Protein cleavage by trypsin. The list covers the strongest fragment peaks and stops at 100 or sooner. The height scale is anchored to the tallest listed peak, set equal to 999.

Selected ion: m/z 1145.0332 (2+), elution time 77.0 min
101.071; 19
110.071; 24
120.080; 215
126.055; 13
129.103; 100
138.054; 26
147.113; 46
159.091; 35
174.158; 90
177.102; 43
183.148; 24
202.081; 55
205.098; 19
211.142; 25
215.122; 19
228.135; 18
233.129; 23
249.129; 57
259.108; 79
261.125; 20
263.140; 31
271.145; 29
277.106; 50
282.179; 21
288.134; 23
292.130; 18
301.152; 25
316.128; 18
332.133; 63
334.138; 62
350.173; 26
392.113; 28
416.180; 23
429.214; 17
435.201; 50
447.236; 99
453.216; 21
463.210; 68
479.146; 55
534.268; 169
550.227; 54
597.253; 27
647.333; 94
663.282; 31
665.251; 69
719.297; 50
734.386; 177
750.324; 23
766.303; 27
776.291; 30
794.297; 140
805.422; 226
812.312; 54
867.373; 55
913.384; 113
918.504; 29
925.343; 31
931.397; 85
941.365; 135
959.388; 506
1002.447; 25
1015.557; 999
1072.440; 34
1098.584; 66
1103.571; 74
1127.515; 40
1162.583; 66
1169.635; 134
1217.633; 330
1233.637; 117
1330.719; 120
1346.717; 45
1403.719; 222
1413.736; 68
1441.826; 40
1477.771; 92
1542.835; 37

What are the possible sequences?
1. EFGFSDEMIAM[Oxidation]PIASLSGGWK | high

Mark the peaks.
F immonium 120.080; y1-H2O 129.103; y1 147.113; W immonium 159.091; int. FG-CO 177.102; int. SGG 202.081; int. FG 205.098; b2-H2O 259.108; int. PIA 282.179; int. GFS 292.130; b3-H2O 316.128; b3 334.138; y4 447.236; y5 534.268; b5-H2O 550.227; b6-H2O 665.251; y7 734.386; b7-H2O 794.297; y8 805.422; b7 812.312; y9 918.504; b8-H2O 925.343; y10 1015.557; y11 1162.583; y12-CH4SO 1169.635; y12 1233.637; y13 1346.717; y14 1477.771

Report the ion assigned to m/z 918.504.
The peak at m/z 918.504 is y9: the last 9 residues (IASLSGGWK), charge 1+.

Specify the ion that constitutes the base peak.
m/z 1015.557 is assigned as y10, that is, the last 10 residues (PIASLSGGWK), charge 1+.

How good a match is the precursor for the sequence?
The calculated m/z comes out at 1145.0319, for an error of +1.1 ppm.

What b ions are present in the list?
b3 and b7.